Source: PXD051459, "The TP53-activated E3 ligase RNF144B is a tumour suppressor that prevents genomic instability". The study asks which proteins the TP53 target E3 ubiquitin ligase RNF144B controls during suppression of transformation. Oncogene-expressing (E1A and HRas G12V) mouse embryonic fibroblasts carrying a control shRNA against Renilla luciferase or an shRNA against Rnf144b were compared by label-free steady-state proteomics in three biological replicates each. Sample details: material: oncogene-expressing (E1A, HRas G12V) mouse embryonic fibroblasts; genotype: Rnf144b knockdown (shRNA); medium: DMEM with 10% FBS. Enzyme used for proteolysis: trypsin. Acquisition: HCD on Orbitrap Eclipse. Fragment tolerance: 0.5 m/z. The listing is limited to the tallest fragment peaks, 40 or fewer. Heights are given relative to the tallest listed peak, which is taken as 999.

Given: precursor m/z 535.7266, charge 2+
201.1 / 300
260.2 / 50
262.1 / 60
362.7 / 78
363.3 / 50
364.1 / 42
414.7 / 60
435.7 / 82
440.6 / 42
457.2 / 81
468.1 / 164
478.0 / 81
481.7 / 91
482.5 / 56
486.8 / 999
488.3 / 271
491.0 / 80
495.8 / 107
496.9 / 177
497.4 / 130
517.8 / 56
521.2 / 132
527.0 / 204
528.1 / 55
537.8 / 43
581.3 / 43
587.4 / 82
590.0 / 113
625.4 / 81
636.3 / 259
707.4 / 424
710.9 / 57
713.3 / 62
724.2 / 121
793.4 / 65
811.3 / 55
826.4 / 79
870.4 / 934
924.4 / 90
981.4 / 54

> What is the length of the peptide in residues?
Peptide length = 9 residues.

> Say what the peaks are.
  262.1 y2 +DK
  521.2 y4 +C[Carbamidomethyl]V
  636.3 y5 +D
  707.4 y6 +A
  870.4 y7 +Y
  435.7 y7++
  201.1 b2 +AE
  924.4 b8
  981.4 y8-H2O
  527.0 parent-H2O++

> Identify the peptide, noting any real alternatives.
AEYADC[Carbamidomethyl]VDK
Match probability: 99%

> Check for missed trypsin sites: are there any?
No missed cleavages.

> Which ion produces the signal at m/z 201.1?
You are looking at b2 at m/z 201.1, which corresponds to the first 2 residues (AE), charge 1+.

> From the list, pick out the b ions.
b2 and b8.

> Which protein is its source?
Nucleoporin NUP188 (Nup188, Q6ZQH8), residues 156 to 164.